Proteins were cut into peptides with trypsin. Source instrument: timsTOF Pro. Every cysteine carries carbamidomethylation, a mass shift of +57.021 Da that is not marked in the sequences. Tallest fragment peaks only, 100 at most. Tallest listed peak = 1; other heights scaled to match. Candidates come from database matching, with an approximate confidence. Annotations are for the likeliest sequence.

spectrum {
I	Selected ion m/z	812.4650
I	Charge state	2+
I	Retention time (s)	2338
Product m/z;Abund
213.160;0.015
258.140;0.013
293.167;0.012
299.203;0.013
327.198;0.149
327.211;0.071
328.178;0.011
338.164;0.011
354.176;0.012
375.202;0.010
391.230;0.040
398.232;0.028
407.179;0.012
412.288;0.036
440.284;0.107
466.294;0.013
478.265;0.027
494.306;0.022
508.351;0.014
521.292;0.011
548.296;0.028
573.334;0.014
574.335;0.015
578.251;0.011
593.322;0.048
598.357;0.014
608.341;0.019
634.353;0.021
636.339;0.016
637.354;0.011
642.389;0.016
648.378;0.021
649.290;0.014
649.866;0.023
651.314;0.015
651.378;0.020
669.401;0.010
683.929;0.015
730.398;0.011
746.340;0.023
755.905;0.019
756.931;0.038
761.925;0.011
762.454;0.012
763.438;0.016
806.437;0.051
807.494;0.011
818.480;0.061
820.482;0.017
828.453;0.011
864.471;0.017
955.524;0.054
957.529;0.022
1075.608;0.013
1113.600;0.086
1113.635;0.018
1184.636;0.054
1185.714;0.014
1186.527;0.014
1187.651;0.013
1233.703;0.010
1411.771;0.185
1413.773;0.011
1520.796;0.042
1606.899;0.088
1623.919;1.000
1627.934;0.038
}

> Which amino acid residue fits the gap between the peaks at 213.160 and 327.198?
Gap: 114.038 | Match: asparagine (N) | Residue mass: 114.043

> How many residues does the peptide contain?
It contains 16 residues.

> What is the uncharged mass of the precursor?
1622.915 Da, which is the difference m/z − 1.00728 multiplied by 2.

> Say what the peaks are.
391.23 [y3 +PFK], 478.27 [y4 +S], 648.38 [y6 +VA], 818.48 [y8 +GL], 955.52 [y9 +H], 1113.60 [y11 +SA], 1184.64 [y12 +A], 1411.77 [y14 +NI], 213.16 [b2 +IV], 327.20 [b3 +N], 440.28 [b4 +I], 598.36 [b6 +AS], 669.40 [b7 +A], 806.44 [b8 +H], 1075.61 [b11 +GLV], 1233.70 [b13 +AS], 548.30 [y11-H2O²⁺], 494.31 [b5-NH3], 651.38 [b7-H2O], 608.34 [b13-H2O²⁺], 730.40 [b15-H2O²⁺], 299.20 [a3], 412.29 [a4], 1623.92 [precursor]

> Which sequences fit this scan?
IVNIASAHGLVASPFK (99%)

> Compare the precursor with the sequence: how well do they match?
We calculate m/z 812.4645, so the error is +0.6 ppm.

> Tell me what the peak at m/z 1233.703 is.
At m/z 1233.703 the ion is b13, which denotes the first 13 residues (IVNIASAHGLVAS), charge 1+.